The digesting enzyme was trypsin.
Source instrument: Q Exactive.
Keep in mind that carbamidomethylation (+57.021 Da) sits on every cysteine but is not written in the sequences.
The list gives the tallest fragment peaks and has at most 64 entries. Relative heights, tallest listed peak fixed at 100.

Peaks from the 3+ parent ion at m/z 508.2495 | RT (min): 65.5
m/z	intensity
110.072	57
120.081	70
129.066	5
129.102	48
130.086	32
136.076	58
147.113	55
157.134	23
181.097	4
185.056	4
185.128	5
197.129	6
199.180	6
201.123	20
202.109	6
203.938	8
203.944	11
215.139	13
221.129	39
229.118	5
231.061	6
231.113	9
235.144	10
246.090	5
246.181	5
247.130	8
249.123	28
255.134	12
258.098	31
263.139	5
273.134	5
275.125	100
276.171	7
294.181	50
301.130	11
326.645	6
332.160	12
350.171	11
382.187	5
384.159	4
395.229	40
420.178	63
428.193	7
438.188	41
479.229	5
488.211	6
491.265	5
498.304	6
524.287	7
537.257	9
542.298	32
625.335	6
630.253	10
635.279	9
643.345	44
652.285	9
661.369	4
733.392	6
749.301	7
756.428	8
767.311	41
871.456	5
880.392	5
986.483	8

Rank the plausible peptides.
HHYVDDLTFTFK (very strong)

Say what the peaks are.
110.072 -> immonium H, 120.081 -> immonium F, 129.102 -> y1-H2O, 130.086 -> y1-NH3, 136.076 -> immonium Y, 147.113 -> y1, 197.129 -> LT-H2O internal, 201.123 -> DL-CO internal, 215.139 -> LT internal, 221.129 -> TF-CO internal, 229.118 -> DL internal, 231.061 -> DD internal, 231.113 -> TF-H2O internal, 247.130 -> a2, 249.123 -> TF internal, 263.139 -> y4-NH3^2, 273.134 -> HY-CO internal, 275.125 -> b2, 276.171 -> y2-H2O, 294.181 -> y2, 301.130 -> HY internal, 326.645 -> b5^2, 332.160 -> TFT-H2O internal, 350.171 -> TFT internal, 384.159 -> b6^2, 395.229 -> y3, 420.178 -> b3-H2O, 438.188 -> b3, 524.287 -> y4-H2O, 537.257 -> b4, 542.298 -> y4, 625.335 -> y5-H2O, 643.345 -> y5, 652.285 -> b5, 749.301 -> b6-H2O, 756.428 -> y6, 767.311 -> b6, 871.456 -> y7, 880.392 -> b7, 986.483 -> y8

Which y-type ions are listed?
y1, y2, y3, y4, y5, y6, y7 and y8.